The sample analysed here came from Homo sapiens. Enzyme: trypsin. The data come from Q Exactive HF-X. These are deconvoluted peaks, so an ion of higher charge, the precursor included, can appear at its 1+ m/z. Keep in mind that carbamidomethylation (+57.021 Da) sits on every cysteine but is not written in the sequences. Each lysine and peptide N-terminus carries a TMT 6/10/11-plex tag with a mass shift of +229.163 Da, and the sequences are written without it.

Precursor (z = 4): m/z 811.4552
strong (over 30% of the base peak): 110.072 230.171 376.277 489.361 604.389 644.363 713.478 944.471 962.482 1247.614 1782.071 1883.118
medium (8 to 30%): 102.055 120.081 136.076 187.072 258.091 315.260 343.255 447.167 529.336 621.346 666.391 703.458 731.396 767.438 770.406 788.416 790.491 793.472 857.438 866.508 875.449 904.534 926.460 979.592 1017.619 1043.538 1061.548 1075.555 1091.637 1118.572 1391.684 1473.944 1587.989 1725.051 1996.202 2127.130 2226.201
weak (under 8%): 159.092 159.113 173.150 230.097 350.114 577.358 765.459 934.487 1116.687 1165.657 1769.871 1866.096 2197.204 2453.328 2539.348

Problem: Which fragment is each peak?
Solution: y1 +K 376.277, y2 +I 489.361, y3 +D 604.389, y4 +V 703.458, y5 +S 790.491, y6 +N 904.534, y7 +I 1017.619, y8 +V 1116.687, y9 +K 1473.944, y10 +N 1587.989, y11 +H 1725.051, y12 +G 1782.071, y13 +T 1883.118, y14 +I 1996.202, y16^2 +GE 1091.637, b1 +L 343.255, b2 +W 529.336, b3 +D 644.363, b4 +S 731.396, b5 +G 788.416, b6 +S 875.449, b7 +S 962.482, b8 +V 1061.548, b9 +G 1118.572, b10 +E 1247.614, b15 1769.871, b16 +K 2127.130, b17 +V 2226.201, b19 +IN 2453.328, y13-NH3 1866.096, b5-H2O 770.406, b6-H2O 857.438, b7-H2O 944.471, b8-H2O 1043.538, a1 315.260, a7 934.487, int. GE 187.072, int. GHNK 666.391, E immonium 102.055, H immonium 110.072, W immonium 159.092, intact tag 230.171

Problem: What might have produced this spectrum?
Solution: LWDSGSSVGEITGHNKVINSVDIK
Confidence: secure

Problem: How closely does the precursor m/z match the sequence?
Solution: We calculate m/z 811.4552, so the error is +0.1 ppm.

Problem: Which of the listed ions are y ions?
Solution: y1, y2, y3, y4, y5, y6, y7, y8, y9, y10, y11, y12, y13, y14 and y16.

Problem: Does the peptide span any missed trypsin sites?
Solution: Count: 1. Location: after K16.

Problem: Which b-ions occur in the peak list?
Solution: b1, b2, b3, b4, b5, b6, b7, b8, b9, b10, b15, b16, b17 and b19.